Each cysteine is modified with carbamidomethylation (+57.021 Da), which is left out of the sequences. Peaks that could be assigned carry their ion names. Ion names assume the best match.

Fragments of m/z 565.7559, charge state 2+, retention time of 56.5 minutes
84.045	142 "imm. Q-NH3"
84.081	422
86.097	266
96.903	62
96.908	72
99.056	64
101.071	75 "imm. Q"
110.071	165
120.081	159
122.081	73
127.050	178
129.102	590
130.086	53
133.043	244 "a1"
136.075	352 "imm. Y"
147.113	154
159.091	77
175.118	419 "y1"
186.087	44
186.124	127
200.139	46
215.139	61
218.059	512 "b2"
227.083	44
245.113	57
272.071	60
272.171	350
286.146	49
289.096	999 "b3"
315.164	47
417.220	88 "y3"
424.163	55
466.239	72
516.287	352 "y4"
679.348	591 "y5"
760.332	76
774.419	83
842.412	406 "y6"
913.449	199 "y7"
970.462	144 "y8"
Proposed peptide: CGAYYVNQR, near certain, 99%
Mass error: -0.2 ppm | Backbone bonds with an ion: 7 of 8 | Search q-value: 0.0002 | Protein: Small ribosomal subunit protein uS2 (rpsB, K9VLG3) | Position in protein: 87-95 | Measured neutral mass: 1129.497 Da | Order taken from the database: N7-Q8

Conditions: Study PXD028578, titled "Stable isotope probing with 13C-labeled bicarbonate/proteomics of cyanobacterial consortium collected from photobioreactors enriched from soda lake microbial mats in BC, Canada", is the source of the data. Sampled organism(s): Phormidium sp. OSCR. Recorded for this sample: material: cell pellet; treatment: 13C-bicarbonate (2% 13C); setting: stirred photobioreactor, 16:8 h light:dark. Protein cleavage by trypsin. Fragmentation: HCD; instrument: Q Exactive.